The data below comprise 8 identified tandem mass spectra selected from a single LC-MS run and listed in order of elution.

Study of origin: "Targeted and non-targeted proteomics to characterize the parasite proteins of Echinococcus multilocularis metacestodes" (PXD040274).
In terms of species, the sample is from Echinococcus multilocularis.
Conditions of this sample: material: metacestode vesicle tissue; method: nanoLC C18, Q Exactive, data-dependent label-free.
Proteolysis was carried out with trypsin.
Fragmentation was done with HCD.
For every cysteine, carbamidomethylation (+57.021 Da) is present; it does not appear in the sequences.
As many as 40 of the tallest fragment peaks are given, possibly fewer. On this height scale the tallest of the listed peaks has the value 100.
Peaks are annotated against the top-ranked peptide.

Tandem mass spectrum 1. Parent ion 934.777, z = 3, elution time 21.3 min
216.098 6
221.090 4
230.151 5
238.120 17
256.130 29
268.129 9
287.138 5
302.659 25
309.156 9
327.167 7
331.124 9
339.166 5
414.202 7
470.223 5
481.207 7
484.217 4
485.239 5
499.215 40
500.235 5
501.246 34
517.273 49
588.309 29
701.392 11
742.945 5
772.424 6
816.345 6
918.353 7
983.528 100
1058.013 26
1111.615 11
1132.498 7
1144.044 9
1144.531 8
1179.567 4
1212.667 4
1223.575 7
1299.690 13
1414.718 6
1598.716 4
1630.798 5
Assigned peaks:
| m/z | ion |
|---|---|
| 216.098 | int. SQ |
| 230.151 | int. TK |
| 256.130 | int. SPA |
| 268.129 | b3-H2O |
| 327.167 | int. PASA |
| 331.124 | int. SAGD |
| 339.166 | b4-H2O |
| 499.215 | int. PASAGD |
| 517.273 | y5 |
| 588.309 | y6 |
| 701.392 | y7 |
| 772.424 | y8 |
| 983.528 | y10 |
| 1058.013 | y21++ |
| 1111.615 | y11 |
| 1144.044 | y23++ |
| 1179.567 | y24++ |
| 1212.667 | y12 |
| 1299.690 | y13 |
| 1414.718 | y14 |
| 1630.798 | y16 |
Candidates, best first:
1. TSPASAGDPTSQASEDSTKPNALAPGSTR picked at isotope +1 [highly likely, 90%]
Modifications: none | From protein: Galactose-1-phosphate uridylyltransferase (EmuJ_000689300, A0A068Y818) | Measured neutral mass: 2801.309 Da (M+1 peak)

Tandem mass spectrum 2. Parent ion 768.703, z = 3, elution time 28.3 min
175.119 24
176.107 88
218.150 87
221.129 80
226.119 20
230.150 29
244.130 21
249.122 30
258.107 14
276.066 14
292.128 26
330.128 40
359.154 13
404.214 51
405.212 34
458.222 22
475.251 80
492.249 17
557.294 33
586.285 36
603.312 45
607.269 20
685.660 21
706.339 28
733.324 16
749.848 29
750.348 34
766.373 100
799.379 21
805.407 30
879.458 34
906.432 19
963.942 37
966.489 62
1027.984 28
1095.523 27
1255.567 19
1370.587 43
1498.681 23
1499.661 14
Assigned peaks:
| m/z | ion |
|---|---|
| 218.150 | y2 |
| 221.129 | a2 |
| 230.150 | int. TK |
| 244.130 | int. KD |
| 249.122 | b2 |
| 258.107 | int. AGE |
| 276.066 | int. DC |
| 292.128 | int. YQ |
| 330.128 | int. DDV |
| 359.154 | int. KDD |
| 404.214 | y4 |
| 405.212 | int. LYQ |
| 458.222 | y5-NH3 |
| 475.251 | y5 |
| 492.249 | b4 |
| 586.285 | y6-NH3 |
| 603.312 | y6 |
| 607.269 | b5 |
| 685.660 | y18+++ |
| 706.339 | b6 |
| 749.848 | y13++ |
| 750.348 | y13++ isotope |
| 766.373 | y7 |
| 799.379 | y14++ |
| 805.407 | b7 |
| 879.458 | y8 |
| 906.432 | y16++ |
| 963.942 | y17++ |
| 966.489 | y9 |
| 1027.984 | y18++ |
| 1095.523 | y10 |
| 1255.567 | y11 |
| 1370.587 | y12 |
| 1498.681 | y13 |
Candidates, best first:
1. FTKDDVVKDCESLYQAGEAK picked at isotope +1 [almost certain, 99%]
Modifications: only the fixed ones | From protein: Annexin (EmuJ_000244000, A0A087W210) | Measured neutral mass: 2303.087 Da (M+1 peak)

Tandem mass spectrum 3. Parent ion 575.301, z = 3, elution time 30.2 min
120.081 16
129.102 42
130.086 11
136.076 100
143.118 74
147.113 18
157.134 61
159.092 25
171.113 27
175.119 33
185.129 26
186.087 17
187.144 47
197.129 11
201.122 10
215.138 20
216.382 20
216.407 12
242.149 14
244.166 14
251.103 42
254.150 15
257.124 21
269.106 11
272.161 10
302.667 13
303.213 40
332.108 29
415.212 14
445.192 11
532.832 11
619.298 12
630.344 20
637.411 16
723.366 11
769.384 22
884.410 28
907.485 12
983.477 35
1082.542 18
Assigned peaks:
| m/z | ion |
|---|---|
| 136.076 | Y immonium |
| 143.118 | a2 |
| 171.113 | b2 |
| 175.119 | y1 |
| 186.087 | int. NA |
| 187.144 | int. IT-CO |
| 197.129 | int. IT-H2O |
| 215.138 | int. IT |
| 242.149 | int. AAV |
| 244.166 | a3 |
| 251.103 | int. YS |
| 254.150 | b3-H2O |
| 257.124 | int. NAA |
| 272.161 | b3 |
| 303.213 | y2 |
| 769.384 | y6 |
| 884.410 | y7 |
| 983.477 | y8 |
| 1082.542 | y9 |
Candidates, best first:
1. GITINAAVVDYSTDKR picked at isotope +1 [highly likely, 90%]
Modifications: none | Measured neutral mass: 1722.881 Da (M+1 peak)

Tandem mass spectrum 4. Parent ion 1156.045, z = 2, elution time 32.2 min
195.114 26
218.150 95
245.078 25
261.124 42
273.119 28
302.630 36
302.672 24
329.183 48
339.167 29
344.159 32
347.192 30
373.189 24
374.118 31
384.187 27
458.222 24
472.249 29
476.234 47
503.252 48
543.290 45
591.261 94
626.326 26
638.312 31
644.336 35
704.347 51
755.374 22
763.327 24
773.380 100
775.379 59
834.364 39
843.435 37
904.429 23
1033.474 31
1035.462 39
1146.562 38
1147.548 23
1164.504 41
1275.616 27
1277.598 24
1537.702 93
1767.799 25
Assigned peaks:
| m/z | ion |
|---|---|
| 218.150 | y2 |
| 245.078 | int. DE |
| 261.124 | int. PY |
| 273.119 | int. SGQ |
| 329.183 | y3-H2O |
| 347.192 | y3 |
| 374.118 | int. DEE |
| 384.187 | b4-NH3 |
| 458.222 | y4-H2O |
| 472.249 | b5 |
| 476.234 | y4 |
| 503.252 | int. EPYI |
| 543.290 | b6 |
| 591.261 | y5 |
| 626.326 | b7-H2O |
| 638.312 | b12++ |
| 644.336 | b7 |
| 704.347 | y6 |
| 755.374 | b8-H2O |
| 763.327 | int. PYIEME |
| 773.380 | b8 |
| 775.379 | y7 |
| 904.429 | y8 |
| 1033.474 | b10 |
| 1035.462 | y9 |
| 1146.562 | b11 |
| 1164.504 | y10 |
| 1275.616 | b12 |
| 1277.598 | y11 |
| 1537.702 | y13 |
| 1767.799 | y15 |
Candidates, best first:
1. KSGQAATEPYIEMEAIDEEAK picked at isotope +1 [almost certain, 99%]
Modifications: none | From protein: Expressed protein (EmuJ_000260400, A0A087W2G0) | Measured neutral mass: 2310.075 Da (M+1 peak)

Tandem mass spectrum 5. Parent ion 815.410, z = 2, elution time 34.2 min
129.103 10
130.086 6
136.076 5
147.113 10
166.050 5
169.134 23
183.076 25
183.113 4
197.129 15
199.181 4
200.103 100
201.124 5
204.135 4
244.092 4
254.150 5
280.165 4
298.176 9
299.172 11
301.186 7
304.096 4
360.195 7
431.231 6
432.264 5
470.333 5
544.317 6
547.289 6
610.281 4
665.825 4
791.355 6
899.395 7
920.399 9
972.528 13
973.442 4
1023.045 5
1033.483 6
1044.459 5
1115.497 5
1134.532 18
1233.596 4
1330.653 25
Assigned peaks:
| m/z | ion |
|---|---|
| 129.103 | y1-H2O |
| 130.086 | y1-NH3 |
| 147.113 | y1 |
| 169.134 | int. VP-CO |
| 183.076 | b2-NH3 |
| 183.113 | int. VT-H2O |
| 197.129 | int. VP |
| 200.103 | b2 |
| 201.124 | int. VT |
| 280.165 | int. PVT-H2O |
| 298.176 | int. PVT |
| 299.172 | b3 |
| 432.264 | y3 |
| 547.289 | y4 |
| 665.825 | y11++ |
| 791.355 | y6 |
| 920.399 | y7 |
| 1033.483 | y8 |
| 1134.532 | y9 |
| 1233.596 | y10 |
| 1330.653 | y11 |
Candidates, best first:
1. AQVPVTIEEDDWVK picked at isotope +1 [almost certain, 99%]
Modifications: none | From protein: Expressed conserved protein (EmuJ_000437700, A0A068XY37) | Measured neutral mass: 1628.805 Da (M+1 peak)

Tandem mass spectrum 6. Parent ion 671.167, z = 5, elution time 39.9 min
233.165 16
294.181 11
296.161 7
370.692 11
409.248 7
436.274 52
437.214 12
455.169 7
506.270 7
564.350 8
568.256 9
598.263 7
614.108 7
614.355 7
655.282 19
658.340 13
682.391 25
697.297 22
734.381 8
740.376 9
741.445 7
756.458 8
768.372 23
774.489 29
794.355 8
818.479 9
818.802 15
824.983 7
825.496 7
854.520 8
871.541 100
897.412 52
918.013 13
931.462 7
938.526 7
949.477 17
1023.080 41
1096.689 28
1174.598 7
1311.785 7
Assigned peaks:
| m/z | ion |
|---|---|
| 296.161 | int. PPT |
| 409.248 | int. PPTL |
| 436.274 | y7++ |
| 437.214 | int. EHGI |
| 455.169 | int. MEHG |
| 564.350 | y4 |
| 598.263 | b5 |
| 655.282 | b6 |
| 682.391 | y18+++ |
| 740.376 | a7 |
| 756.458 | y13++ |
| 768.372 | b7 |
| 774.489 | y6 |
| 818.479 | y22+++ |
| 824.983 | y14++ |
| 854.520 | y7-NH3 |
| 871.541 | y7 |
| 897.412 | b8 |
| 918.013 | y16++ |
| 1023.080 | y18++ |
| 1096.689 | y9 |
| 1311.785 | y11 |
Candidates, best first:
1. SLMEHGIEPPTLPLGEHSISQPKPPILYLR picked at isotope +2 [highly likely, 90%]
Modifications: none | From protein: FERM central domain (EmuJ_000056100, A0A087VX22) | Measured neutral mass: 3350.799 Da (M+2 peak)

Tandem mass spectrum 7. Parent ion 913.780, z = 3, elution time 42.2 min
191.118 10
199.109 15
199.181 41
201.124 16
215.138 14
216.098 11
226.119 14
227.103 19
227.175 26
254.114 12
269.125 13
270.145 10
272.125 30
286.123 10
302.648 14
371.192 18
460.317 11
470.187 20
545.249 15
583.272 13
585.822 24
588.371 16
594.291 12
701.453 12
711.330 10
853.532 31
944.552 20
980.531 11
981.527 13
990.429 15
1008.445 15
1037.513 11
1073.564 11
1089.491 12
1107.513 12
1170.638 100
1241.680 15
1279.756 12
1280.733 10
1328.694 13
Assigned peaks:
| m/z | ion |
|---|---|
| 199.109 | int. PE-CO |
| 199.181 | int. LI-CO |
| 201.124 | int. TV |
| 216.098 | int. NT |
| 227.103 | int. PE |
| 227.175 | int. LI |
| 272.125 | b3-H2O |
| 371.192 | b4-H2O |
| 460.317 | y4 |
| 470.187 | int. PENE |
| 583.272 | int. PENEI |
| 585.822 | y10++ |
| 588.371 | y5 |
| 701.453 | y6 |
| 711.330 | int. PENEIQ |
| 944.552 | y8 |
| 990.429 | b10-H2O |
| 1008.445 | b10 |
| 1073.564 | y9 |
| 1089.491 | b11-H2O |
| 1107.513 | b11 |
| 1170.638 | y10 |
| 1241.680 | y11 |
| 1328.694 | y12 |
Candidates, best first:
1. TSTVEGSMNTVMATSAPENEIQSLIK picked at isotope +1 [highly likely, 90%]
Modifications: none | From protein: Chmp1 chromatin modifying protein (EmuJ_000468500, A0A068Y2Y3) | Measured neutral mass: 2738.318 Da (M+1 peak)

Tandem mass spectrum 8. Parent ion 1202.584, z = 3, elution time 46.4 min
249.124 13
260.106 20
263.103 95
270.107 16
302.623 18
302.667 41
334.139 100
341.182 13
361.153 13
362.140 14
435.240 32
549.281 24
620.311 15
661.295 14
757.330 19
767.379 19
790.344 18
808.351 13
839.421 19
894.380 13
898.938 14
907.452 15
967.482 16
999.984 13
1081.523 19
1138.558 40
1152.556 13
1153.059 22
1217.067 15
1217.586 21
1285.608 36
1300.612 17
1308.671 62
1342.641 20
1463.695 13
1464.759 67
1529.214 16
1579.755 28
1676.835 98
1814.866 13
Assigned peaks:
| m/z | ion |
|---|---|
| 263.103 | b2 |
| 270.107 | int. PDG |
| 334.139 | b3 |
| 435.240 | y3 |
| 549.281 | y4 |
| 620.311 | y5 |
| 661.295 | b6-H2O |
| 767.379 | y6 |
| 790.344 | b7-H2O |
| 808.351 | b7 |
| 898.938 | y17-NH3++ |
| 907.452 | y17++ |
| 967.482 | y8 |
| 999.984 | y19++ |
| 1081.523 | y9 |
| 1138.558 | y10 |
| 1152.556 | y22++ |
| 1153.059 | y22++ isotope |
| 1217.067 | y23++ |
| 1285.608 | y24++ |
| 1300.612 | b11 |
| 1308.671 | y12 |
| 1464.759 | y14 |
| 1579.755 | y15 |
| 1676.835 | y16 |
Candidates, best first:
1. FDALTMELLHEAAYGQHPDGVGLGNSLFANPYR picked at isotope +2 [almost certain, 99%]
Modifications: none | From protein: Cytochrome b c1 complex subunit 2 (EmuJ_000091700, A0A087VYA3) | Measured neutral mass: 3604.730 Da (M+2 peak)